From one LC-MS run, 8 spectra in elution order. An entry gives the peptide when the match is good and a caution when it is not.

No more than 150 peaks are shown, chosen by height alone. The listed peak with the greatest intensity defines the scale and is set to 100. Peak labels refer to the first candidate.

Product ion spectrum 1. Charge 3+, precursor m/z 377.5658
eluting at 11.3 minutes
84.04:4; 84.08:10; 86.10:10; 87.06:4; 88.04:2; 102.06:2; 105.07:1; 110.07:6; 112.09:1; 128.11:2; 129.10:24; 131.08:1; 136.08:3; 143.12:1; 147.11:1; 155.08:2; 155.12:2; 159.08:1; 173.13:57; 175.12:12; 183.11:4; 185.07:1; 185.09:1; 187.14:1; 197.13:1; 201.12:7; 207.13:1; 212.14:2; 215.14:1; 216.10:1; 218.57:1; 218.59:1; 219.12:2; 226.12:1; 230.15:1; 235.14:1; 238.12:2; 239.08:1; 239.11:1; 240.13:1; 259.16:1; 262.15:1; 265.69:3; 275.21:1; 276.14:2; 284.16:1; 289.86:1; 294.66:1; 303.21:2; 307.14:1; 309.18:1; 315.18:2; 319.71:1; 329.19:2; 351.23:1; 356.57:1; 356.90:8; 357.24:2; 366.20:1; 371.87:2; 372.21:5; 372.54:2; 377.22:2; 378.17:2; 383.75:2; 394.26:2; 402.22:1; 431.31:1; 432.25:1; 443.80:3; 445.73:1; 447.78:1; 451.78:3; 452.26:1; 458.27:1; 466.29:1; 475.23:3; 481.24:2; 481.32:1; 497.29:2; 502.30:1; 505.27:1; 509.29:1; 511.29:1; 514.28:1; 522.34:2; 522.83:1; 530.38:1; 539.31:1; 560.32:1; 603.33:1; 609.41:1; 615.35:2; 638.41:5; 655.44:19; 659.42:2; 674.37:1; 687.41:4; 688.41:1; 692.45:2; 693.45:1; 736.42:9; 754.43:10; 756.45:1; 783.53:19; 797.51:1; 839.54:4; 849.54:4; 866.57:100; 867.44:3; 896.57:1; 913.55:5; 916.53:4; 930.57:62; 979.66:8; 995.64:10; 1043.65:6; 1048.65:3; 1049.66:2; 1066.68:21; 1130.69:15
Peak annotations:
y1 +R	175.12
y2 +K	303.21
y5 +PVR	655.44
y6 +K	783.53
y7 +M[Oxidation]	930.57
y8 +I	1043.65
b2 +SI	201.12
y5-NH3	638.41
y5-NH3^2+	319.71
y6-NH3^2+	383.75
y7-CH4SO	866.57
y7-NH3	913.55
y8-CH4SO	979.66
b2-H2O	183.11
b3-CH4SO	284.16
a2	173.13
p	1130.69
int. KPVR	481.32
imm(K-NH3)	84.08
imm(L/I)	86.10
imm(R-NH3)	112.09
Candidate: SIM[Oxidation]KPVRKR
P(correct): 0.90

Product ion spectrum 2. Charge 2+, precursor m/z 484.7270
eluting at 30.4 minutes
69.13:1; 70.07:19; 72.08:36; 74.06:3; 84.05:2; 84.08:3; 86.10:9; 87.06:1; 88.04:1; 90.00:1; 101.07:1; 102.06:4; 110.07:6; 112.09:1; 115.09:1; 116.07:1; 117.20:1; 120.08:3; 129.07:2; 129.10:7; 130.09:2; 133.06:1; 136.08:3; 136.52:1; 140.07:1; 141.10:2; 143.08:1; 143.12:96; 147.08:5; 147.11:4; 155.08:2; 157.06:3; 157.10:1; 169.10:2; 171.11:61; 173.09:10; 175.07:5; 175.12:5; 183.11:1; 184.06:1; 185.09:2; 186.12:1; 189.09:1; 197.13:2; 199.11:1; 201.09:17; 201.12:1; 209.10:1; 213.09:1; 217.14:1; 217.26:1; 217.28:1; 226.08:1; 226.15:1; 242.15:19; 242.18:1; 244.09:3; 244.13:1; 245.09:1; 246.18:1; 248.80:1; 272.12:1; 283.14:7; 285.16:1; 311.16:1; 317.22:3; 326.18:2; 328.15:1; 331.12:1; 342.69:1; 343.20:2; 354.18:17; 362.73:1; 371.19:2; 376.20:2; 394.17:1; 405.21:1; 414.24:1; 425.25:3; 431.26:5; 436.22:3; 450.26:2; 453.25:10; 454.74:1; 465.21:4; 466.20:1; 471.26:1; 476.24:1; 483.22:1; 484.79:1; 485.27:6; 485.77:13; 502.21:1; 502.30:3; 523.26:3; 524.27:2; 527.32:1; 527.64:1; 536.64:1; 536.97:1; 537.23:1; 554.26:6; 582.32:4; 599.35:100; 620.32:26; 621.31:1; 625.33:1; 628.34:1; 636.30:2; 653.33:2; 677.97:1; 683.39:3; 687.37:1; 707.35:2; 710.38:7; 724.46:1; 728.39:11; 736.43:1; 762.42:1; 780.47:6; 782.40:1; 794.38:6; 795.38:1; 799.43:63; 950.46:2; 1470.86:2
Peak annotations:
y1 +R	175.12
y3 +SN	376.20
y4 +F	523.26
y5 +P	620.32
y6 +S	707.35
y6^2+	354.18
y7 +S	794.38
b2 +SS	175.07
b2-H2O	157.06
b3-H2O	244.09
b4-H2O	331.12
a2	147.08
imm(P)	70.07
imm(N)	87.06
imm(R-NH3)	112.09
imm(F)	120.08
b3-H2O iso1	245.09
y7 iso1	795.38
Candidate: SSSSPFSNR
P(correct): 0.90
Further peaks fit a co-eluting peptide: AVAEPANAVK, charge 2, m/z 485.27; its peaks: y1 147.11, b2 171.11, b3 242.15, y2 246.18, y3 317.22, b4 371.19, y4 431.26, y5 502.30, y6 599.35, b7 653.33, y7 728.39, y8 799.43

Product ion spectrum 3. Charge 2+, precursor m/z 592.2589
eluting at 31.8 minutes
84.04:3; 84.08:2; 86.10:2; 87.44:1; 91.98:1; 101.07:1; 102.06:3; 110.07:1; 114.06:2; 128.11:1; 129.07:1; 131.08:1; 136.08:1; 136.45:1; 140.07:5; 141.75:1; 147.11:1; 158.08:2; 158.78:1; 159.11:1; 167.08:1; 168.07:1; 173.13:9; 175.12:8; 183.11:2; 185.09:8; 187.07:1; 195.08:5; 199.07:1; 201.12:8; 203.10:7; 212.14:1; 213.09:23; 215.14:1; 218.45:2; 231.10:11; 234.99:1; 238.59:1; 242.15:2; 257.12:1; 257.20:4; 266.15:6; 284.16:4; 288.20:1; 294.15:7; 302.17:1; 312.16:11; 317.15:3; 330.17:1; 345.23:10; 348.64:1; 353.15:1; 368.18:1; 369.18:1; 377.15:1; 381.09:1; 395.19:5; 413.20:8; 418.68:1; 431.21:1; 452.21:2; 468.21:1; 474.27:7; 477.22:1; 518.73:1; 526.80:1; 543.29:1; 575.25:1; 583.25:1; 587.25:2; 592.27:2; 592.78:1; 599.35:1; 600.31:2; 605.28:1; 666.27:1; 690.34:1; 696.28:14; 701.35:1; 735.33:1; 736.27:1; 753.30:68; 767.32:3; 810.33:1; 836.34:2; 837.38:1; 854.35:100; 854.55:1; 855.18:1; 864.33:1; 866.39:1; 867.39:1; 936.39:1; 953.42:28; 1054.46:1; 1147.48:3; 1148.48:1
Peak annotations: none made
Candidate: unassigned

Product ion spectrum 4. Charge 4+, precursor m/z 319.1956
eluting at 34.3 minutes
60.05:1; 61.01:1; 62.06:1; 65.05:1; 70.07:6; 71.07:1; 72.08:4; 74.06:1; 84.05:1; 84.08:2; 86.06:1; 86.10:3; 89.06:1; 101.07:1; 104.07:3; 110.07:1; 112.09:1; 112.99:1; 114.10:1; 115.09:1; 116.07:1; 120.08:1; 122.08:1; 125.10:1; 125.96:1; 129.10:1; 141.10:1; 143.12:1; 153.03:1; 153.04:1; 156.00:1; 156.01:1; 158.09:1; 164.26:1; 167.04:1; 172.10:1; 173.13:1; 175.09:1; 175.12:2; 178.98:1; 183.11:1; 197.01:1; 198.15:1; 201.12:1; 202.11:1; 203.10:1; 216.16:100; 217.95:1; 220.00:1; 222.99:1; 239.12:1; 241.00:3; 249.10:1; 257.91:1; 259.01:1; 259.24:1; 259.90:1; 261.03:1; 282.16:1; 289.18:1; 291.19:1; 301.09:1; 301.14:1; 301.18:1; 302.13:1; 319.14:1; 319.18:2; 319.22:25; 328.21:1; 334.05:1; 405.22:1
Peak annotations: none made
Candidate: not identified

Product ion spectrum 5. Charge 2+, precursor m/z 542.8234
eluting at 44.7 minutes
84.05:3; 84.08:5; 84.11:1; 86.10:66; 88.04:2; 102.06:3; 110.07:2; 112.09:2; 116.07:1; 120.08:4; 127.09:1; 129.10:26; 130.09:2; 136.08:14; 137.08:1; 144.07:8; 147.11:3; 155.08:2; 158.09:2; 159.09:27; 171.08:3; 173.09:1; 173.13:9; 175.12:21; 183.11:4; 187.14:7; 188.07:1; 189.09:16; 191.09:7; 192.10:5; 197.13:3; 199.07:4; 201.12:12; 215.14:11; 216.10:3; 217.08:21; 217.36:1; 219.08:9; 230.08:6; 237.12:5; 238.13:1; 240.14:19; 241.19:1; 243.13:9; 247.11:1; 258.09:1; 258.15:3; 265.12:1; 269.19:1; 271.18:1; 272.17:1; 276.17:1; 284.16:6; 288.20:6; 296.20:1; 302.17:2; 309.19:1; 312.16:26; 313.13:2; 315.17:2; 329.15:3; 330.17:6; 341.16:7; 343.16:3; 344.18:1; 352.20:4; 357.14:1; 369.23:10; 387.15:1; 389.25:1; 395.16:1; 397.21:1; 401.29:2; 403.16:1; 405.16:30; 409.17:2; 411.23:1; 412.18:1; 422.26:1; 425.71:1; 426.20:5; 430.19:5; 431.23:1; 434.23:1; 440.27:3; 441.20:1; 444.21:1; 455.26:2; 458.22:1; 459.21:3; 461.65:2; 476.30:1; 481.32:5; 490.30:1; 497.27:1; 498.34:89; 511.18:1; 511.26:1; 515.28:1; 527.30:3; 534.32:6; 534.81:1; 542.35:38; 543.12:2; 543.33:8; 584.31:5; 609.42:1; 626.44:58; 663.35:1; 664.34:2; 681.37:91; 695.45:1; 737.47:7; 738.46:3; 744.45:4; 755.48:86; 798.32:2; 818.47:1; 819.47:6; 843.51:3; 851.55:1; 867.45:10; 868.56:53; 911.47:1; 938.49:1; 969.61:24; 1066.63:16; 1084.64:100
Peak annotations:
y1 +K	147.11
y5	626.44
y6 +E	755.48
y7 +L	868.56
y8 +T	969.61
b2 +DT	217.08
b3 +L	330.17
b4 +E	459.21
y1-H2O	129.10
y1-NH3	130.09
y6-H2O	737.47
y8-H2O^2+	476.30
b2-H2O	199.07
b3-H2O	312.16
a1	88.04
a2	189.09
a3	302.17
p	1084.64
int. TLE	344.18
imm(E-H2O)	84.05
imm(K-NH3)	84.08
imm(L/I)	86.10
imm(E)	102.06
imm(R-NH3)	112.09
Candidate: DTLELLRPK
P(correct): 0.70

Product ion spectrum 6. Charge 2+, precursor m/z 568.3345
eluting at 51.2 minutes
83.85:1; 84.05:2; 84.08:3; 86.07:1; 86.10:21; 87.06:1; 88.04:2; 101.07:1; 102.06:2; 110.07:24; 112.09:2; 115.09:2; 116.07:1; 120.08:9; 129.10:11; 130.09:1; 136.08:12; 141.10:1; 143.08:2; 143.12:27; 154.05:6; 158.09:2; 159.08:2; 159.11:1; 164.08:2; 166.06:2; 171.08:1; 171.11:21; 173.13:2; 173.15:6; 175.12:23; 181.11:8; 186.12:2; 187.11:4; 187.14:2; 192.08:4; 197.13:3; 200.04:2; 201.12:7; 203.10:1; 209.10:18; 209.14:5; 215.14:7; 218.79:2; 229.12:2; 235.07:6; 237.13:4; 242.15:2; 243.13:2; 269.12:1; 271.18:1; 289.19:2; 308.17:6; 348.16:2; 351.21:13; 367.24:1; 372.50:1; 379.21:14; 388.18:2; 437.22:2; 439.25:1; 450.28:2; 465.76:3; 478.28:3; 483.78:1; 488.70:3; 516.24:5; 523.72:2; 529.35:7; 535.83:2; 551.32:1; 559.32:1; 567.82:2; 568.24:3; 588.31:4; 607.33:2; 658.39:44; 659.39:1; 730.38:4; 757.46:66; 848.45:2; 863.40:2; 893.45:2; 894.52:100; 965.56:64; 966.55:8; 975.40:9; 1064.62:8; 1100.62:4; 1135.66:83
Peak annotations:
y1 +R	175.12
y4 +LQL	529.35
y6 +DL	757.46
y7 +H	894.52
b2 +QL	242.15
b3 +H	379.21
b5 +DL	607.33
y1-NH3	158.09
y2-NH3	271.18
y7-NH3^2+	439.25
a1	101.07
a3	351.21
p	1135.66
imm(Q-NH3)	84.05
imm(L/I)	86.10
imm(D)	88.04
imm(H)	110.07
imm(R-NH3)	112.09
Candidate: QLHDLLQLR
P(correct): 0.30

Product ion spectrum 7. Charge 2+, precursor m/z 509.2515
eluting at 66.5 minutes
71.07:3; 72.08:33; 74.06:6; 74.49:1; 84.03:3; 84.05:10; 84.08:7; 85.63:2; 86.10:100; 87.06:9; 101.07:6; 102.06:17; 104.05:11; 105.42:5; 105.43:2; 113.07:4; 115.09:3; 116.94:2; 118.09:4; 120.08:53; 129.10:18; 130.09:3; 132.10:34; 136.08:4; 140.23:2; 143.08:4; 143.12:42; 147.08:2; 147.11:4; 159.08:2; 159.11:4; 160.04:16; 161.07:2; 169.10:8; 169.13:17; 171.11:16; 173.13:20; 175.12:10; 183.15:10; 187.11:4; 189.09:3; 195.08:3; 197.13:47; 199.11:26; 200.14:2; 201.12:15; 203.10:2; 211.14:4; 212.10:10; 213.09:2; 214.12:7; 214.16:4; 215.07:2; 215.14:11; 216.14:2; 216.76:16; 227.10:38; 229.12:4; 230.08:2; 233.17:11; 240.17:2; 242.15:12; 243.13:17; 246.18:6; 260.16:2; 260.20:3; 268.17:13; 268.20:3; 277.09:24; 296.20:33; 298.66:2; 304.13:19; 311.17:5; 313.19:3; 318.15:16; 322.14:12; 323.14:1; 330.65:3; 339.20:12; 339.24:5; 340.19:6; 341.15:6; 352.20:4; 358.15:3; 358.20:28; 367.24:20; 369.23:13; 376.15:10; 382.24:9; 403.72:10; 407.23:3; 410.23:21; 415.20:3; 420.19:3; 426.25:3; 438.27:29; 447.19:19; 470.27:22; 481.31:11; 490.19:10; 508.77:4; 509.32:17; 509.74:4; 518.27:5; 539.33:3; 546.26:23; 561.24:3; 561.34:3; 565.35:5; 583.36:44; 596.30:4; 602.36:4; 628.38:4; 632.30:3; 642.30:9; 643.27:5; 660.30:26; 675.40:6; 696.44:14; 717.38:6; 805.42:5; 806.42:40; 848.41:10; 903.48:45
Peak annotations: none made
Candidate: no reliable match

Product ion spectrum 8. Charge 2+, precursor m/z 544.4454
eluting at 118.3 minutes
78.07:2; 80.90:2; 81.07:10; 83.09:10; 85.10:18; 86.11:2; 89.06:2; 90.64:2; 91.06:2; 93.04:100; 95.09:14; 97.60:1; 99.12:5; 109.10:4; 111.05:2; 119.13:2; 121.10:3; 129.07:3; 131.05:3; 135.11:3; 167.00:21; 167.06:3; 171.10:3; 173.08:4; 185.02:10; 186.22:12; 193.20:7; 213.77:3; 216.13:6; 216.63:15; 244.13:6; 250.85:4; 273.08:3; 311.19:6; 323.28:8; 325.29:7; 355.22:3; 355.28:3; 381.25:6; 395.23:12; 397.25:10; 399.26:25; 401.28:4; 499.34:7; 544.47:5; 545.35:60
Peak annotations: none made
Candidate: unknown

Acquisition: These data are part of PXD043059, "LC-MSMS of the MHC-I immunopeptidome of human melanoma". The sample was sourced from Homo sapiens. The sample: extract: MHC class I immunoprecipitated peptides. A protease was not used on the sample before the peptides were measured. Instrument: orbitrap.